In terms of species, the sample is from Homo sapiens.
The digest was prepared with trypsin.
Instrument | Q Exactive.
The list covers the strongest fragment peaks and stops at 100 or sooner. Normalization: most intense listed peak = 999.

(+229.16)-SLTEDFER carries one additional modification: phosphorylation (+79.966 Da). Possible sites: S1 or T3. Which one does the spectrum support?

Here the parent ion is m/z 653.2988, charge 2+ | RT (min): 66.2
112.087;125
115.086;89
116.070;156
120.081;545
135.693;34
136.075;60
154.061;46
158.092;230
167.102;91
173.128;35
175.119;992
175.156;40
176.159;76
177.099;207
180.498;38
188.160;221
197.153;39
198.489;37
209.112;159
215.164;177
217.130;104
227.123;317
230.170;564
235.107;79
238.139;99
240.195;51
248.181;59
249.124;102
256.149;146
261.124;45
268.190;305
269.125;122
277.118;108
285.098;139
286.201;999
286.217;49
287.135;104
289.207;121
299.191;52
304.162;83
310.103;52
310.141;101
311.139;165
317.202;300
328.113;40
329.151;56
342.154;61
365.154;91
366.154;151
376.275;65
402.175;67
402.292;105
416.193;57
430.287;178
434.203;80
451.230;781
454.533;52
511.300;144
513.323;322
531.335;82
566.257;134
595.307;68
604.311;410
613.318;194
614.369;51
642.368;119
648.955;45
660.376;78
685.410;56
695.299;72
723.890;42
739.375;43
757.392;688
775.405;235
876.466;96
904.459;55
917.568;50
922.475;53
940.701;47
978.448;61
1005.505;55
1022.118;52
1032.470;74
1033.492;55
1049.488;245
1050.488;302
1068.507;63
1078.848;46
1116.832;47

For b1 at 317.202 and b2 at 430.287, T3 gives a match and placement on S1 gives none. The modification is assigned to T3: (+229.16)-SLT(+79.97)EDFER.

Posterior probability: 0.99
Peak labels:
y1	175.119
y2	304.162
y3	451.230
y4	566.257
y5	695.299
b1	317.202
b2	430.287
y1-17	158.092
y2-17	287.135
y3-17	434.203
b3-98	513.323
b4-98	642.368
b5-98	757.392
b6-98	904.459
a1	289.207
a2	402.292
precursor-98(2+)	604.311
immonium R-17	112.087
immonium F	120.081
tag ion	230.170